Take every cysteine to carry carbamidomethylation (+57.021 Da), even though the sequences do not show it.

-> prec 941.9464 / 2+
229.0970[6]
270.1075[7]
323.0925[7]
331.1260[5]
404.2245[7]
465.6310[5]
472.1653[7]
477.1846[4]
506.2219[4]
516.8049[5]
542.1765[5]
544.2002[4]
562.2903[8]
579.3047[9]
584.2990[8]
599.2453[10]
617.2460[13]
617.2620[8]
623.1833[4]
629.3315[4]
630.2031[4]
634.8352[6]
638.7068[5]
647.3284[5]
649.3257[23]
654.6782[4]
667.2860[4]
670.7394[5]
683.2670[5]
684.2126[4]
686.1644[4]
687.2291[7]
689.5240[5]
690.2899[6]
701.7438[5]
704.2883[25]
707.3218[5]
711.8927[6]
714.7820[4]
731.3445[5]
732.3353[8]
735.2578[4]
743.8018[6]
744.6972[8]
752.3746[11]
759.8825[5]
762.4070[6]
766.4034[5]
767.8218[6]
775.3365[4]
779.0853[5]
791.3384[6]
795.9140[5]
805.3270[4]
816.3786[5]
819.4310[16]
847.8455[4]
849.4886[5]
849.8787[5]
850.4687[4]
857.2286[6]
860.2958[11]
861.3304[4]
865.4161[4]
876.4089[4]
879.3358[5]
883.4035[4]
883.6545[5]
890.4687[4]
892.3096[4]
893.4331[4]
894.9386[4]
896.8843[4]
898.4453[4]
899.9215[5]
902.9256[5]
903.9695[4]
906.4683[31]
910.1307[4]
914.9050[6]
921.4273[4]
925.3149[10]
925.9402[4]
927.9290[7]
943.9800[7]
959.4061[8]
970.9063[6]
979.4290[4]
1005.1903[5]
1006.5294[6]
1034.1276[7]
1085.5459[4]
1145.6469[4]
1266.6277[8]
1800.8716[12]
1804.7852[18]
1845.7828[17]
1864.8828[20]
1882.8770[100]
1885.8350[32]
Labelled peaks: no assignments
Peptide candidates: unknown

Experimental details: Digestion protease: trypsin. These spectra were measured on timsTOF Pro.